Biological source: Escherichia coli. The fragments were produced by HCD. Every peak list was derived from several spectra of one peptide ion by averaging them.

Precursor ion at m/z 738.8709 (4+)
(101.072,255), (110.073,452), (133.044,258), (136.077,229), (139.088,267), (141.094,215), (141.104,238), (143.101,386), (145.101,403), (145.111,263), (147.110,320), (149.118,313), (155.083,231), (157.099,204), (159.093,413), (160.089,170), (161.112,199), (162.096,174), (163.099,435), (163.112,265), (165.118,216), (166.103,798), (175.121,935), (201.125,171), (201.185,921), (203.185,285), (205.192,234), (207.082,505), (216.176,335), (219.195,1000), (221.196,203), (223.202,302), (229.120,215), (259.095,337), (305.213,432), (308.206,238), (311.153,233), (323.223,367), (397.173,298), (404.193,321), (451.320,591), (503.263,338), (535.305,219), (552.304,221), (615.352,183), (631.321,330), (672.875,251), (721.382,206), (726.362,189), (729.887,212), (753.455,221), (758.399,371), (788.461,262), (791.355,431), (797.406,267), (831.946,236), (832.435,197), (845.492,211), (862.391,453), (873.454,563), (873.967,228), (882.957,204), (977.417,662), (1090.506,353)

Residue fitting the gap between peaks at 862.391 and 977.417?
The distance between the peaks is 115.026, which fits the residue mass of aspartate (D), 115.027.

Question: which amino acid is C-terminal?
That is arginine (R).

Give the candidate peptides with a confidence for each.
(+304.21)-TEFDK(+304.21)DNGFTVLDAC(+57.02)QVNDR
Confidence: almost certain

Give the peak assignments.
y1 at 175.12, y8 at 977.42, b10-18^2 at 873.45, y7 at 862.39, cleaved tag at 305.21, y6 at 791.36, b8^2 at 758.40, y9 at 1090.51, y4 at 503.26, y5 at 631.32, y3 at 404.19, b4 at 797.41, immonium C(cam) at 133.04, immonium Q at 101.07, b6^2 at 672.88, b9^2 at 831.95, b10-18^2 isotope at 873.97, b2 at 535.31, b7^2 at 729.89, b7-17^2 at 721.38, b9^2 isotope at 832.44

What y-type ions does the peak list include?
y1, y3, y4, y5, y6, y7, y8 and y9.

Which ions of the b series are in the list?
b2, b4, b6, b7, b8 and b9.

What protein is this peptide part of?
Agmatinase (speB, P60651), residues 188 to 207.

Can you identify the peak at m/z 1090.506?
mz=1090.506; ion=y9; description=the last 9 residues (LDACQVNDR), charge 1+